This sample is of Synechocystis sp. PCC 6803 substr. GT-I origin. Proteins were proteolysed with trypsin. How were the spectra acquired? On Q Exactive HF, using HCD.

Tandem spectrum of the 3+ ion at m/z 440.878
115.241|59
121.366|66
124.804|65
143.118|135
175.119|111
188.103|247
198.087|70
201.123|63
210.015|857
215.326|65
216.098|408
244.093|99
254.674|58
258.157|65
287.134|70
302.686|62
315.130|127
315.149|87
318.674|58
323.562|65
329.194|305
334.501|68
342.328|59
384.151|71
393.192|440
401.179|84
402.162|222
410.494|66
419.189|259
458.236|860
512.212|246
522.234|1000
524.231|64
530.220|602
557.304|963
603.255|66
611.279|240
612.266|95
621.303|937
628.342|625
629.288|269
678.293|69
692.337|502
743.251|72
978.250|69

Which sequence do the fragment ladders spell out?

The precursor at m/z 440.878, charge 3+, has a neutral mass of 1319.612 Da.

y-ion ladder, read starting at the C-terminus, from H2O plus a proton (19.018):
y1 175.119: +156.101 = R
y3 393.192: +218.073 = a mass that would fit A + M(+15.99), or M + S
y4 522.234: +129.042 = E
y5 621.303: +99.069 = V
y6 692.337: +71.034 = A
MH+ exceeds the last y ion by 628.28, corresponding to a stretch of undetermined residues

b series, reading in from the N-terminus, initial value a proton (1.007):
b2 216.098: +215.091 = a mass that would fit N + T, or Q + S
b3 287.134: +71.036 = A
b4 402.162: +115.028 = D
b5 530.220: +128.058 = Q
b6 629.288: +99.068 = V

These singly charged ions give only part of the sequence: [215.091 Da]ADQVAVE[218.073 Da]R.

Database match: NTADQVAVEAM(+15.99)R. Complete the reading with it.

215.091 = NT (calculated 215.091)
218.073 = AM(+15.99) (calculated 218.073)
The peptide's calculated mass is 1319.614 Da.

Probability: 0.99
Peaks accounted for:
175.119	y1
188.103	a2
198.087	b2-H2O
216.098	b2
244.093	int. DQ
258.157	y2-CH4SO
287.134	b3
315.130	int. ADQ
329.194	y3-CH4SO
384.151	b4-H2O
393.192	y3
402.162	b4
458.236	y4-CH4SO
512.212	b5-H2O
522.234	y4
530.220	b5
557.304	y5-CH4SO
611.279	b6-H2O
612.266	b6-NH3
621.303	y5
628.342	y6-CH4SO
629.288	b6
692.337	y6